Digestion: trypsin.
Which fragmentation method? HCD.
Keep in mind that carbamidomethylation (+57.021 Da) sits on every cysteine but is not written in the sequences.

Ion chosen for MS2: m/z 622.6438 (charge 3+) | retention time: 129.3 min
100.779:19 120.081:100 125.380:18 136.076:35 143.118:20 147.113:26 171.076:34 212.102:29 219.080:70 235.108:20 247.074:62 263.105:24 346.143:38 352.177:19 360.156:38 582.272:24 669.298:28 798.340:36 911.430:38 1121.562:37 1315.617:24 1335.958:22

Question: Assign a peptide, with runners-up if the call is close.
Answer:
  DMVLATNPLLESFGCAK [confident, 99%]

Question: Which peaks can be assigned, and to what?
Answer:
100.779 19 ?
120.081 100 immonium F
125.380 18 ?
136.076 35 ?
143.118 20 ?
147.113 26 y1
171.076 34 ?
212.102 29 internal NP
219.080 70 a2
235.108 20 internal SF
247.074 62 b2
263.105 24 ?
346.143 38 b3
352.177 19 ?
360.156 38 ?
582.272 24 y5
669.298 28 y6
798.340 36 y7
911.430 38 y8
1121.562 37 y10
1315.617 24 ?
1335.958 22 ?

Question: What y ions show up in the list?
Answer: y1, y5, y6, y7, y8 and y10.

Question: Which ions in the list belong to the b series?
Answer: b2 and b3.